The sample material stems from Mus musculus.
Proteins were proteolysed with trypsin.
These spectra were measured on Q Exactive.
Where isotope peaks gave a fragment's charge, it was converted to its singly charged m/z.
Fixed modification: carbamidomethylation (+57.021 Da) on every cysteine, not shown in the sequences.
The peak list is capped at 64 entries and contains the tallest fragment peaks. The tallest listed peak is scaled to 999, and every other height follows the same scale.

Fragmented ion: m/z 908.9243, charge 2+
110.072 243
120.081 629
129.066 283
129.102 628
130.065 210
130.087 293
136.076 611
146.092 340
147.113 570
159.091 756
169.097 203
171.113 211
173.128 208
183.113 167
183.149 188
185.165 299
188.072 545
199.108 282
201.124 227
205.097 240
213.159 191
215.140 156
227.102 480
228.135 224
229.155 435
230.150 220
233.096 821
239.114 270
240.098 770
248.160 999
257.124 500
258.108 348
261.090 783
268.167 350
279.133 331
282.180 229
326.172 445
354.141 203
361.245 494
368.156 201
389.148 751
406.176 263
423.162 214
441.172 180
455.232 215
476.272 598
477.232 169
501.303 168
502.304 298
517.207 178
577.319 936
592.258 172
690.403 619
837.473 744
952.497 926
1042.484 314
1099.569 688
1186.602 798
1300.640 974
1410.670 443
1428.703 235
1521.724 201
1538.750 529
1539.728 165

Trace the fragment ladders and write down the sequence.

The neutral mass is 1815.834 Da for the 2+ precursor at m/z 908.9243.

We read the y series from the C-terminus, starting from water plus a proton (19.018):
y1 147.113: +128.095 = K
y2 248.160: +101.047 = T
y3 361.245: +113.085 = L/I
y4 476.272: +115.027 = D
y5 577.319: +101.047 = T
y6 690.403: +113.084 = L/I
y7 837.473: +147.070 = F
y8 952.497: +115.024 = D
y9 1099.569: +147.072 = F
y10 1186.602: +87.033 = S
y11 1300.640: +114.038 = N
y12 1428.703: +128.063 = Q
Going from the last y ion to the whole peptide (MH+): 388.14 = residues left unassigned

The b ions, taken from the N-terminus, build up from a proton (1.007):
b2 261.090: +260.083 = a gap (could be E + M, in either order)
b3 389.148: +128.058 = Q
b4 517.207: +128.059 = Q

The steps fix <260.083>QQNSFDFLTDLTK, where a mass stands for residues that they leave open. L stands for leucine or isoleucine, which have the same mass.

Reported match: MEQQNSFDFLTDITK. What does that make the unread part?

260.083 = ME (calculated 260.083)
The whole peptide comes to 1815.835 Da, against 1815.834 measured.

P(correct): 99%
Peak annotations: 147.113 -> y1, 248.160 -> y2, 361.245 -> y3, 476.272 -> y4, 577.319 -> y5, 690.403 -> y6, 837.473 -> y7, 952.497 -> y8, 1099.569 -> y9, 1186.602 -> y10, 1300.640 -> y11, 1428.703 -> y12, 261.090 -> b2, 389.148 -> b3, 517.207 -> b4, 129.102 -> y1-H2O, 130.087 -> y1-NH3, 230.150 -> y2-H2O, 1538.750 -> y13-H2O, 1539.728 -> y13-NH3, 233.096 -> a2, 215.140 -> internal-LT, 240.098 -> internal-EQ-H2O, 257.124 -> internal-QQ, 258.108 -> internal-EQ, 477.232 -> internal-DFLT, 120.081 -> F immonium